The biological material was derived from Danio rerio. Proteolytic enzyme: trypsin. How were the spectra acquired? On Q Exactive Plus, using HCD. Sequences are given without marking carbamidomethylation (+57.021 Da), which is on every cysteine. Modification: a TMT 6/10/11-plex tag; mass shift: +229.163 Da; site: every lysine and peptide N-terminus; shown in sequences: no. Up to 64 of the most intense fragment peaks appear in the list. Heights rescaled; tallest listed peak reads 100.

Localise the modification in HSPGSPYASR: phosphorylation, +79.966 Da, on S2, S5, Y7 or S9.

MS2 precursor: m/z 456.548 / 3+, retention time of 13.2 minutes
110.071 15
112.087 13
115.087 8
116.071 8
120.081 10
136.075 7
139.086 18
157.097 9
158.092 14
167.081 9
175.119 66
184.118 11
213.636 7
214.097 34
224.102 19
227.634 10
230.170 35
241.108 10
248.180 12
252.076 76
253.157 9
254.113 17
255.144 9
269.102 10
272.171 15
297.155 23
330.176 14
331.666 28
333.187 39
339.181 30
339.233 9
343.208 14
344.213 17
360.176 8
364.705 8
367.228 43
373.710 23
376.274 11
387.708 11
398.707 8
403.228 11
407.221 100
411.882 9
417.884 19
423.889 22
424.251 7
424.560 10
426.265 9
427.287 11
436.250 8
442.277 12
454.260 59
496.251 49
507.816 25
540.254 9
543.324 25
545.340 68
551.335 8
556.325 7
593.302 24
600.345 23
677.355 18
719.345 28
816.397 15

On the basis of y5 2+ at 297.155, y4 at 496.251 and y5 at 593.302, the site that fits is S5, not Y7. Localization to S5 is in line with b2 2+ at 227.634 and b2 at 454.260; localization to S2 is not. Ion evidence (y3 at 333.187, y4 at 496.251 and y5 at 593.302) fits S5, not S9. The modification is assigned to S5: HSPGS(+79.97)PYASR.

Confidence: 99%
Ions assigned: imm(H) = 110.071, imm(R-NH3) = 112.087, imm(Y) = 136.075, y1-NH3 = 158.092, y1 = 175.119, b1 2+ = 184.118, b2 2+ = 227.634, cleaved tag = 230.170, y5 2+ = 297.155, y6-H3PO4 2+ = 331.666, y3 = 333.187, b5-H3PO4 2+ = 339.181, a1 = 339.233, y7-H3PO4 2+ = 360.176, b1 = 367.228, b6-H3PO4 2+ = 387.708, prec-H3PO4 3+ = 423.889, a2 = 426.265, b2-H2O = 436.250, b2 = 454.260, y4 = 496.251, y5 = 593.302, b5-H3PO4 = 677.355, y7-H3PO4 = 719.345, y8-H3PO4 = 816.397